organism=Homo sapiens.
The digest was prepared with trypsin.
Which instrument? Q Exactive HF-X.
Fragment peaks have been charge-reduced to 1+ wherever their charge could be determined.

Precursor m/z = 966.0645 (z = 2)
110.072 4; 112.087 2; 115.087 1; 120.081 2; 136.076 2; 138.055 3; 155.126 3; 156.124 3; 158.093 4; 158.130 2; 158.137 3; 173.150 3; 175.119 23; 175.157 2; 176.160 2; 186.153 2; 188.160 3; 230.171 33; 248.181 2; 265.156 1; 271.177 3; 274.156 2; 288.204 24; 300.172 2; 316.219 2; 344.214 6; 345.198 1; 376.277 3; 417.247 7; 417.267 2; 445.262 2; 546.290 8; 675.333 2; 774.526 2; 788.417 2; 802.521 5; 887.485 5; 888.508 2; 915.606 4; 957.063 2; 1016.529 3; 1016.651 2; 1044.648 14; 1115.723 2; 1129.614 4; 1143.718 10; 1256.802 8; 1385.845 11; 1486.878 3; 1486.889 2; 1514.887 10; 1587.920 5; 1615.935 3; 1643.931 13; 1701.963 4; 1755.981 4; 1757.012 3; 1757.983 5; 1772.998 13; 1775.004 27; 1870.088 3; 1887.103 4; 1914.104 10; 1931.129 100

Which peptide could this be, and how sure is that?
(tmt)-NTK(tmt)IEVLEEELR (99%)

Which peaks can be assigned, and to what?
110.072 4 none; 112.087 2 imm(R-NH3); 115.087 1 none; 120.081 2 none; 136.076 2 none; 138.055 3 none; 155.126 3 none; 156.124 3 none; 158.093 4 y1-NH3; 158.130 2 none; 158.137 3 none; 173.150 3 none; 175.119 23 y1; 175.157 2 none; 176.160 2 none; 186.153 2 none; 188.160 3 none; 230.171 33 whole tag; 248.181 2 none; 265.156 1 none; 271.177 3 y2-NH3; 274.156 2 none; 288.204 24 y2; 300.172 2 none; 316.219 2 a1; 344.214 6 b1; 345.198 1 none; 376.277 3 none; 417.247 7 y3; 417.267 2 a2; 445.262 2 b2; 546.290 8 y4; 675.333 2 y5; 774.526 2 a3; 788.417 2 y6; 802.521 5 b3; 887.485 5 y7; 888.508 2 none; 915.606 4 b4; 957.063 2 precursor-H2O 2+; 1016.529 3 y8; 1016.651 2 a5; 1044.648 14 b5; 1115.723 2 a6; 1129.614 4 y9; 1143.718 10 b6; 1256.802 8 b7; 1385.845 11 b8; 1486.878 3 y10; 1486.889 2 a9; 1514.887 10 b9; 1587.920 5 y11; 1615.935 3 a10; 1643.931 13 b10; 1701.963 4 none; 1755.981 4 none; 1757.012 3 b11; 1757.983 5 none; 1772.998 13 none; 1775.004 27 none; 1870.088 3 none; 1887.103 4 none; 1914.104 10 none; 1931.129 100 precursor

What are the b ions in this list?
b1, b2, b3, b4, b5, b6, b7, b8, b9, b10 and b11.

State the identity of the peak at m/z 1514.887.
The ion at m/z 1514.887 is b9, corresponding to the first 9 residues (NTKIEVLEE), charge 1+.

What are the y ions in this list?
y1, y2, y3, y4, y5, y6, y7, y8, y9, y10 and y11.

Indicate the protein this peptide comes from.
Desmoplakin (DSP, P15924), residues 1031 to 1042.